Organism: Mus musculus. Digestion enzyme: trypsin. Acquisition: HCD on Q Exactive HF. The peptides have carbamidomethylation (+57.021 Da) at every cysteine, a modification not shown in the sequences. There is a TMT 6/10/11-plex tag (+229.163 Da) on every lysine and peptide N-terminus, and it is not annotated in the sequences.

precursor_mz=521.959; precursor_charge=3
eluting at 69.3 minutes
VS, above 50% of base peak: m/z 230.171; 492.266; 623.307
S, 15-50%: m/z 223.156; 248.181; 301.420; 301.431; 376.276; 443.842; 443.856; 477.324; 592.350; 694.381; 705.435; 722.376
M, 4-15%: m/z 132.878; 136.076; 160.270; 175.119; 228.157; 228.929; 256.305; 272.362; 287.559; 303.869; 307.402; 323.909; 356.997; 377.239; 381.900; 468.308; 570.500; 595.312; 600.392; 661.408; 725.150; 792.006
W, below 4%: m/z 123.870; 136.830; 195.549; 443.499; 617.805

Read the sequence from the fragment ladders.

The precursor, m/z 521.959 with charge state 3+, has neutral mass 1562.855 Da.

Start at 19.018 (water plus a proton) and follow the y series from the C-terminus:
y1 376.276: +357.258 = K(+229.16)
y2 477.324: +101.048 = T
y3 592.350: +115.026 = D
y4 705.435: +113.085 = L/I
Difference between MH+ and the last y ion: 858.43 = an open gap

b ladder, starting at 1.007 for a proton, read from the N-terminus:
b1 377.239: +376.232 = F with the terminal +229.16
b2 492.266: +115.027 = D
b3 623.307: +131.041 = M
b4 722.376: +99.069 = V

Given the precursor mass, the b ion at 722.376 and the y ion at 705.435 break bonds that are 137.06 apart: H

The assignment is FDMVHIDTK, and calculation gives its mass as 1562.853 Da. These steps cannot tell L from I.

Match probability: 99%
Explained peaks:
b2+ 492.266
b3+ 623.307
cleaved tag 230.171
b4+ 722.376
y2+ 477.324
y3+ 592.350
y1+ 376.276
a4+ 694.381
y4+ 705.435
b1+ 377.239
a3+ 595.312